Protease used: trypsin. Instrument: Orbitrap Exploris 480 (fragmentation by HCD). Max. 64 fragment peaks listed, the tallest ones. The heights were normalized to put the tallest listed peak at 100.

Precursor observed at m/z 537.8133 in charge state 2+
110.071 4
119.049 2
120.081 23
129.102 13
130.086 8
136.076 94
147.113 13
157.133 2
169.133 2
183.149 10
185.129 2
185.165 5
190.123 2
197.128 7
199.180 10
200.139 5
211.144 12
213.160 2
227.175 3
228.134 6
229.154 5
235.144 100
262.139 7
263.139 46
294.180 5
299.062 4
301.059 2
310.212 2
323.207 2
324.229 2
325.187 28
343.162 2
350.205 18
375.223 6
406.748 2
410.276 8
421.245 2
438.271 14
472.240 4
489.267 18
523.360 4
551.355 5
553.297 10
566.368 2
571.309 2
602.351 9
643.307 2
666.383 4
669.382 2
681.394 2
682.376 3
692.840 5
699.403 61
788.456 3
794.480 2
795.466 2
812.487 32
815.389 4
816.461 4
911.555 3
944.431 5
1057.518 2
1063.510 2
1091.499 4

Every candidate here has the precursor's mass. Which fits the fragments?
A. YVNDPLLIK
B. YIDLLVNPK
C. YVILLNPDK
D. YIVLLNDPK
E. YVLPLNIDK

Answer: E, YVLPLNIDK.

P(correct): 99%
Ion assignments: 235.14: a2, 136.08: imm Y, 699.40: y6, 263.14: b2, 812.49: y7, 325.19: int(PLN), 350.21: y6++, 489.27: y4, 438.27: int(LPLN), 147.11: y1, 129.10: y1-H2O, 211.14: int(LP), 553.30: int(PLNID), 183.15: int(LP-CO), 602.35: y5, 130.09: y1-NH3, 262.14: y2, 228.13: int(LN), 375.22: y3, 185.17: int(VL-CO), 200.14: int(LN-CO), 472.24: y4-NH3, 911.56: y8, 682.38: y6-NH3, 310.21: int(VLP), 794.48: y7-H2O, 681.39: y6-H2O, 213.16: int(VL), 343.16: int(NID), 324.23: int(LPL), 406.75: y7++